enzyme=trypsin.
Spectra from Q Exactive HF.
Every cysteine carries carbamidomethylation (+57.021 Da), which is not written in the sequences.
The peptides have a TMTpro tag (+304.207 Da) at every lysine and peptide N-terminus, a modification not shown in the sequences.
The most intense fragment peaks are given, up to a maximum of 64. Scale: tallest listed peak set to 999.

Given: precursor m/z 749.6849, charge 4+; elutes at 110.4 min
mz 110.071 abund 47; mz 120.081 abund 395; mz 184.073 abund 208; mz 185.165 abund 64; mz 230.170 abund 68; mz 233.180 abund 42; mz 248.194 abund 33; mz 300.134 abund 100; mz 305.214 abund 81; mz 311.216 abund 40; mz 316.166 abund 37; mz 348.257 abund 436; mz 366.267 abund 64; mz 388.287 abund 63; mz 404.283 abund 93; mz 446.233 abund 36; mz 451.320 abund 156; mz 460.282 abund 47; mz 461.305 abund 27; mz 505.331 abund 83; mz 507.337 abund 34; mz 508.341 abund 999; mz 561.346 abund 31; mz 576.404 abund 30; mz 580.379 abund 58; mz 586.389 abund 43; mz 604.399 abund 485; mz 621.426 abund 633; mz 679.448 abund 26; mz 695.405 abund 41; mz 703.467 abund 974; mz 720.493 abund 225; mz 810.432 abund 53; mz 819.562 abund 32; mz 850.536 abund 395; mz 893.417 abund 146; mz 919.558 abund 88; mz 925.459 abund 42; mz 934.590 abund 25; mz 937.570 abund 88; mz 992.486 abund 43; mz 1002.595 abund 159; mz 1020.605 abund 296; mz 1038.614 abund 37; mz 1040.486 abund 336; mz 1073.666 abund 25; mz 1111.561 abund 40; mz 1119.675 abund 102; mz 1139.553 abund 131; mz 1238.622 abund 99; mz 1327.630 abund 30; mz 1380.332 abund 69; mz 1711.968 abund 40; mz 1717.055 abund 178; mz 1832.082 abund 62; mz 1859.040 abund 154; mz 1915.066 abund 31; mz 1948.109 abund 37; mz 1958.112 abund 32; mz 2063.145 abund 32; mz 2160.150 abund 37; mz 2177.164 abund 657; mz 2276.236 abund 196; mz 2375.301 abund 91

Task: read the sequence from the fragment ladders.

The precursor's neutral mass is 2994.710 Da, given m/z 749.6849 and charge 4+.

The y ladder begins at 19.018 (water plus a proton) and is read from the C-terminus:
y1 451.320: +432.302 = K(+304.21)
y2 508.341: +57.021 = G
y3 621.426: +113.085 = L/I
y4 720.493: +99.067 = V
y5 819.562: +99.069 = V
y6 934.590: +115.028 = D
y 1711.968: +777.378 = unidentified residues
y 1859.040: +147.072 = F
y 1958.112: +99.072 = V
Spacing between the final y ion and MH+: 1037.61 = unidentified residues

b ladder, read from the N-terminal end, beginning with a proton (1.007):
b1 404.283: +403.276 = V with the terminal +304.21
b2 505.331: +101.048 = T
b3 604.399: +99.068 = V
b4 703.467: +99.068 = V
b5 850.536: +147.069 = F
b6 937.570: +87.034 = S
b7 1038.614: +101.044 = T
b 1717.055: +678.441 = unidentified residues
b 1832.082: +115.027 = D
b 2177.164: +345.082 = unidentified residues
b 2276.236: +99.072 = V
b 2375.301: +99.065 = V
Interval from the last b ion to the full peptide (MH+ less H2O): 602.41 = unidentified residues

Given the precursor mass, the b ion at 1717.055 and the y ion at 1711.968 break bonds that are 432.30 apart: K(+304.21)
Given the precursor mass, the b ion at 1832.082 and the y ion at 934.590 break bonds that are 230.05 apart: possibly D + D

That gives VTVVFSTVFKD[230.05]DVVLGK; these steps do not settle the rest. L is written for L/I.

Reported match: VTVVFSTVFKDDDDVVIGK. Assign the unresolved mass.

The gap of 230.05 is DD, calculated 230.054.
Total: 2994.710 Da calculated, 2994.710 Da from the precursor.

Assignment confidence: high, 99%
Annotated peaks: 508.341 [y2] | 703.467 [b4] | 2177.164 [b14] | 621.426 [y3] | 604.399 [b3] | 850.536 [b5] | 120.081 [imm F] | 1020.605 [b7-H2O] | 720.493 [y4] | 2276.236 [b15] | 1717.055 [b10] | 451.320 [y1] | 1859.040 [y11] | 1119.675 [b8-H2O] | 404.283 [b1] | 2375.301 [b16] | 919.558 [b6-H2O] | 937.570 [b6] | 505.331 [b2] | 305.214 [intact tag] | 1832.082 [b11] | 580.379 [int. FK] | 810.432 [int. FKDD] | 586.389 [b3-H2O] | 695.405 [int. FKD] | 1711.968 [y10] | 311.216 [y3^2] | 2160.150 [b14-NH3] | 1038.614 [b7] | 819.562 [y5] | 1958.112 [y12] | 576.404 [a3] | 679.448 [int. VFK] | 934.590 [y6]